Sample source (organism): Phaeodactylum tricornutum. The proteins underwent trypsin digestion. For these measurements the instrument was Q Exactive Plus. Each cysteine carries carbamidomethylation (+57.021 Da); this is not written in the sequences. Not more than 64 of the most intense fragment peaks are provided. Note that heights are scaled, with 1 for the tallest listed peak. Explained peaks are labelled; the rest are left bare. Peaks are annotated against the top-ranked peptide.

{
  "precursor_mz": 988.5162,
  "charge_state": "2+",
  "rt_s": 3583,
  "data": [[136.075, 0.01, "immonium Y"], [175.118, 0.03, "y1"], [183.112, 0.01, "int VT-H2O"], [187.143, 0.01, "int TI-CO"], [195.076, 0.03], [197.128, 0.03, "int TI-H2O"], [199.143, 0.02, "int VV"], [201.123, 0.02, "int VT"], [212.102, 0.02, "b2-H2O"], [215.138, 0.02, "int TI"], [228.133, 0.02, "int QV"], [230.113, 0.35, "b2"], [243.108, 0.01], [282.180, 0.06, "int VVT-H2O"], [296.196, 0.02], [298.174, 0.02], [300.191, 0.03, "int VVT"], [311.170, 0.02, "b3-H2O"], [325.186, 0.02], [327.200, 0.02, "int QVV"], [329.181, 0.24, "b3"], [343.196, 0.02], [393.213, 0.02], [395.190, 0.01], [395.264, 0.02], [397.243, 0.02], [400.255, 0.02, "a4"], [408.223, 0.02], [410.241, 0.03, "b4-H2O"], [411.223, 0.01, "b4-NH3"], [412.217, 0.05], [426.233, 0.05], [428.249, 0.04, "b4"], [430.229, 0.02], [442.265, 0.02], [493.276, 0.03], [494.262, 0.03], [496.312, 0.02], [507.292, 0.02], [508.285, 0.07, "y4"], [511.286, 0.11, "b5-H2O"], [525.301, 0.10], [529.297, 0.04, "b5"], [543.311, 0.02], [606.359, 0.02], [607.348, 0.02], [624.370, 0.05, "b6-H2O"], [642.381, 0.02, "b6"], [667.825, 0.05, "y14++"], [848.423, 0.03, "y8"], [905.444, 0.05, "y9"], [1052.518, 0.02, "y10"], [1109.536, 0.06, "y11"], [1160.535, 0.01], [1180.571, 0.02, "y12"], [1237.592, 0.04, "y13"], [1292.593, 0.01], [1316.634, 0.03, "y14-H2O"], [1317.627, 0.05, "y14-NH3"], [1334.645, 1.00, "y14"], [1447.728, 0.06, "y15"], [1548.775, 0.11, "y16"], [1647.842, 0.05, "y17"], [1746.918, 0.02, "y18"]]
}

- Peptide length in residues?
  It contains 20 residues.

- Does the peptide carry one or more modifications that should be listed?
  Nope.

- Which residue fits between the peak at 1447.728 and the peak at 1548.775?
  Subtraction gives 101.047, which matches the residue mass of threonine (T) (101.048).

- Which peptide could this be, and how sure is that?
  TQVVTIPGAGFGPGGEGYLR (prob. 99%)

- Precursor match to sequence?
  Theoretical m/z = 988.5154, thus error = +0.8 ppm.

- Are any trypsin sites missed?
  No missed cleavages.